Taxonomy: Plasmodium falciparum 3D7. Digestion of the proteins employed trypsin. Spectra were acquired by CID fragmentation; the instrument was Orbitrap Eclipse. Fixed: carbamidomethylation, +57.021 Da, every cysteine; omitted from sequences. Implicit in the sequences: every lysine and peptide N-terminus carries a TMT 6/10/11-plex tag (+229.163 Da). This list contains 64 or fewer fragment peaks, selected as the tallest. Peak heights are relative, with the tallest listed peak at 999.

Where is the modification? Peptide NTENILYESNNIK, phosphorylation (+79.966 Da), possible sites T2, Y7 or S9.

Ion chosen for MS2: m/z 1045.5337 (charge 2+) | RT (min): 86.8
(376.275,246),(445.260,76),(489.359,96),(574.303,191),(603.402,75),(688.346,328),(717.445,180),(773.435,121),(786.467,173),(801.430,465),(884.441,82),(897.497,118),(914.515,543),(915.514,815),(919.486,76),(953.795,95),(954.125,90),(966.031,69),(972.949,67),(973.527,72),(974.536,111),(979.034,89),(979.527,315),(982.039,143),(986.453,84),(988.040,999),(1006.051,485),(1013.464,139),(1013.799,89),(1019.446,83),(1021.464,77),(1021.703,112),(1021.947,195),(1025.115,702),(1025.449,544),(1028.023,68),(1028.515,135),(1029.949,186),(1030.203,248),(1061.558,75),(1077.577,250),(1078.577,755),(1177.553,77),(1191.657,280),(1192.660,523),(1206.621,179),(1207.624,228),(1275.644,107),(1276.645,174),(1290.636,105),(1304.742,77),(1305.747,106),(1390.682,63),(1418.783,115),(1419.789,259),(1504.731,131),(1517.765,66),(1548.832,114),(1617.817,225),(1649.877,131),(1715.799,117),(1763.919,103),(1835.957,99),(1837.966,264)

The site is S9, and the peptide is written NTENILYES[Phospho]NNIK. y5 at 884.441, b7 at 1077.577 and b8 at 1206.621 can be explained by S9 but not by Y7. The site that agrees with b4 at 688.346, b5 at 801.430 and b6 at 914.515 is S9 and not T2.

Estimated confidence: very strong
Ion assignments:
376.275 → y1
445.260 → b2
489.359 → y2
574.303 → b3
603.402 → y3
688.346 → b4
717.445 → y4
773.435 → a5
786.467 → y5-H3PO4
801.430 → b5
884.441 → y5
914.515 → b6
915.514 → y6-H3PO4
1077.577 → b7
1078.577 → y7-H3PO4
1191.657 → y8-H3PO4
1206.621 → b8
1207.624 → b8 M+1
1275.644 → b9-H3PO4
1304.742 → y9-H3PO4
1305.747 → y9-H3PO4 M+1
1418.783 → y10-H3PO4